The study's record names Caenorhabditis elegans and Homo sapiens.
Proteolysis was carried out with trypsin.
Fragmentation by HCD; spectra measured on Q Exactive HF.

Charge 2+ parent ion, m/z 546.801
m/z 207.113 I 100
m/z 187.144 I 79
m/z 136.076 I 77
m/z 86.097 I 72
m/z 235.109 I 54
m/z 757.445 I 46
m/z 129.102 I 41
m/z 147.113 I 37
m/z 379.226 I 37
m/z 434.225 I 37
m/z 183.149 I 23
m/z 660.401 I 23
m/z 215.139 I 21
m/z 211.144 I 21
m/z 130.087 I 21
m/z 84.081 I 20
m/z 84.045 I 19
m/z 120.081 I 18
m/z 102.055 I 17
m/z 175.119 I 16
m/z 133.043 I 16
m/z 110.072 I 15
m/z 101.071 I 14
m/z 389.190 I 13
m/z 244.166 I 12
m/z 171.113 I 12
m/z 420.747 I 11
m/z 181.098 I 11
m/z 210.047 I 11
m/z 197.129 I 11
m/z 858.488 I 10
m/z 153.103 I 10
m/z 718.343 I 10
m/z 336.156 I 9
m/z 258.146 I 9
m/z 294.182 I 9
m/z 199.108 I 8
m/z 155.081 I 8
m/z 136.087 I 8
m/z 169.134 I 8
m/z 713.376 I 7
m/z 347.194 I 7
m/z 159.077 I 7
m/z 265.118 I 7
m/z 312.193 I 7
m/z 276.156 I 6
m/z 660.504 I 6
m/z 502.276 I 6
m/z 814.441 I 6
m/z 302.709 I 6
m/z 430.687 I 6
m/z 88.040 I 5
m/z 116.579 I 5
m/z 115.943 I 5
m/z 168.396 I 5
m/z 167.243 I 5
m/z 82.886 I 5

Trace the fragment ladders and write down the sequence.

The neutral mass of the precursor (m/z 546.801, 2+) is 1091.587 Da.

y series | from C-terminus | start H2O + H+ (19.018):
y1 147.113: +128.095 = K
y2 276.156: +129.043 = E
y3 347.194: +71.038 = A
y4 434.225: +87.031 = S
y6 660.401: +226.176 = perhaps L/I + L/I
y7 757.445: +97.044 = P
y8 858.488: +101.043 = T
From the end of the y ladder to the whole peptide (MH+): 234.11 = a gap, perhaps A + Y, or F + S, or H + P

b series, N-terminal end first, starting from the mass of a proton (1.007):
b2 235.109: +234.102 = a gap, perhaps A + Y, or F + S, or H + P
b3 336.156: +101.047 = T

Together the steps give [234.102]TP[226.176]SAEK, with each open stretch written as its mass.

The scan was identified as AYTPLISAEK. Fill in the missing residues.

234.102 = AY (calculated 234.100)
226.176 = LI (calculated 226.168)
Calculated mass 1091.586 Da; observed 1091.587 Da.

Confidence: 0.99
Ion assignments:
mz,ion
207.113,a2
136.076,Imm-Y
86.097,Imm-L/I
235.109,b2
757.445,y7
129.102,y1-H2O
147.113,y1
379.226,y7 2+
434.225,y4
183.149,internal PL-CO
660.401,y6
211.144,internal PL
130.087,y1-NH3
84.081,Imm-K-NH3
84.045,Imm-E-H2O
102.055,Imm-E
171.113,internal TP-CO
420.747,y8-H2O 2+
181.098,internal TP-H2O
858.488,y8
336.156,b3
258.146,y2-H2O
294.182,internal TPL-H2O
199.108,internal TP
347.194,y3
159.077,internal SA
265.118,internal YT
312.193,internal TPL
276.156,y2
502.276,y9-H2O 2+